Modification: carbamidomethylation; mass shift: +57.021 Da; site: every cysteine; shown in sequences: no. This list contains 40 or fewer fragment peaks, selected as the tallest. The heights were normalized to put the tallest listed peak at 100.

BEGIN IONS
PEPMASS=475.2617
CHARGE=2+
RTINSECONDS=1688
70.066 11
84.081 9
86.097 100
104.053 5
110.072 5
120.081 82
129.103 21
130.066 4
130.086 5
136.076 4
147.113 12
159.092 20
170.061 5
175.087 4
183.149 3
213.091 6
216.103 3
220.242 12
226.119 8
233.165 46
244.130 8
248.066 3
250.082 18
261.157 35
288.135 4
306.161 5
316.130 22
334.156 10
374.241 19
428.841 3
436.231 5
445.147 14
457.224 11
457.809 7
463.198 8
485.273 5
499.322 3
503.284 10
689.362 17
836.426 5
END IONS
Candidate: LFWEINK
Match confidence: firm, 99%
PTMs: none | Chemical formula: C47H68N10O11 | Calculated monoisotopic mass: 948.5069 Da | Share of listed intensity explained: 76% | Backbone bonds with an ion: 6 of 6 | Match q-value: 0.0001 | Observed mass: 948.509 Da | Order not fixed by the main ion series: none
Matched peaks:
147.113  y1
374.241  y3
503.284  y4
836.426  y6
261.157  b2
689.362  b5
129.103  y1-H2O
130.086  y1-NH3
244.130  y2-NH3
485.273  y4-H2O
233.165  a2
288.135  internal WE-CO
306.161  internal FW-CO
316.130  internal WE
334.156  internal FW
463.198  internal FWE
84.081  immonium K-NH3
86.097  immonium L/I
120.081  immonium F
159.092  immonium W

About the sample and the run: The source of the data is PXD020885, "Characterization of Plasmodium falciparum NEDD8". The sample material stems from Saccharomyces cerevisiae. Proteolytic enzyme: trypsin. Instrument: Q Exactive HF (fragmentation by HCD).